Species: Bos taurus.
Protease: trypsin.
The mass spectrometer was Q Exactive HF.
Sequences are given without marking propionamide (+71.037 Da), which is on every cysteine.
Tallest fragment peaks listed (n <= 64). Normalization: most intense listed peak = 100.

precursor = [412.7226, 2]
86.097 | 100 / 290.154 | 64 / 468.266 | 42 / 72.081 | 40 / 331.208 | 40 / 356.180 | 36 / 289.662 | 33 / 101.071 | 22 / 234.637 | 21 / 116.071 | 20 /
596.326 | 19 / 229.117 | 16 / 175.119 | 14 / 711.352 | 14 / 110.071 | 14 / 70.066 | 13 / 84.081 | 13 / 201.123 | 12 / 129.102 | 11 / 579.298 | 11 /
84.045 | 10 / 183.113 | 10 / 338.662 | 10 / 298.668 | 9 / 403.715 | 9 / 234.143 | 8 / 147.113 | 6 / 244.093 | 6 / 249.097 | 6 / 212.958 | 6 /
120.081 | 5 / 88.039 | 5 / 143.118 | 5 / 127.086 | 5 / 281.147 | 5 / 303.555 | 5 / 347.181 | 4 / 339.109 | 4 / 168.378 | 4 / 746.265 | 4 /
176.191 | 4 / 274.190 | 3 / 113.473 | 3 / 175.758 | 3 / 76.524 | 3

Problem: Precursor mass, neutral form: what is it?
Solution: 823.431 Da, the result of (m/z minus 1.00728) times 2.

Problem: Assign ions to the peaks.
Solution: 175.119 -> y1, 274.190 -> y2, 331.208 -> y3, 468.266 -> y4, 234.637 -> y4++, 596.326 -> y5, 298.668 -> y5++, 711.352 -> y6, 356.180 -> y6++, 229.117 -> b2, 579.298 -> y5-NH3, 290.154 -> y5-NH3++, 201.123 -> a2, 403.715 -> precursor-H2O++, 244.093 -> int. DQ, 72.081 -> Imm-V, 84.045 -> Imm-Q-NH3, 86.097 -> Imm-L/I, 88.039 -> Imm-D, 101.071 -> Imm-Q, 110.071 -> Imm-H

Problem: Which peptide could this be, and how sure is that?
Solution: LDQHGVR (0.99)

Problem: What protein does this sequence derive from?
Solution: Prostamide/prostaglandin F synthase (PRXL2B, Q58CY6), residues 61 to 67.

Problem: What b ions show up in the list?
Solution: b2.

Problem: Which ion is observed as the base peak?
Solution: The ion at m/z 86.097 is Imm-L/I, corresponding to the immonium ion of leucine or isoleucine.